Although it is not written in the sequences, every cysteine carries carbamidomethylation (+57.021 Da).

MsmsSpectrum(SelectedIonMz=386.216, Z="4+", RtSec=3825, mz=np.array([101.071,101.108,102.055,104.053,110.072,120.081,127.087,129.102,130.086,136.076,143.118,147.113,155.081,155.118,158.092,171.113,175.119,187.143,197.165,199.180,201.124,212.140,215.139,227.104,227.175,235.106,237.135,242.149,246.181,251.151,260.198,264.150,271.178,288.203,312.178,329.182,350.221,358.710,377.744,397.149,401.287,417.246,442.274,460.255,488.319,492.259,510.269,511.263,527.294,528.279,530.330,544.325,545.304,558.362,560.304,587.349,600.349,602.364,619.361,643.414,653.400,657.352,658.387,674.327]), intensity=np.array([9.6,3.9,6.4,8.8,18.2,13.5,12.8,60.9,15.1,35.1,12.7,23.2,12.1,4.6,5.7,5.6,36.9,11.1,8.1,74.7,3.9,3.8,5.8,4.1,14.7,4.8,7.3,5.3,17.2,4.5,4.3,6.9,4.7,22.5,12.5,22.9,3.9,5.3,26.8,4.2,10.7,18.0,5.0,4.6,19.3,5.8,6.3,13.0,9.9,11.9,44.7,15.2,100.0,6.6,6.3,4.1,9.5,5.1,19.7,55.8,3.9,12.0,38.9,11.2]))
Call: TLHSAIYAARPDVK (fair)
Neutral mass: 1540.835 Da
Peak assignments:
imm. K 101.108
imm. H 110.072
y1-H2O 129.102
y1-NH3 130.086
imm. Y 136.076
y1 147.113
a2 187.143
b2 215.139
y2 246.181
b6++ 312.178
y8++ 460.255
b5-H2O 492.259
b5 510.269

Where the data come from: This sample is of Homo sapiens origin. Non-targeted proteomics of post-mortem brain tissue from Parkinson's disease patients with a GBA1 mutation, idiopathic Parkinson's disease patients and matched controls. The study asks how protein levels and pathways differ between these groups across five brain regions. Sample conditions: material: brain tissue; clinical group: idiopathic Parkinson's disease. Enzymatic digestion was performed using trypsin. Tandem mass spectra were obtained on Q Exactive HF by means of HCD fragmentation.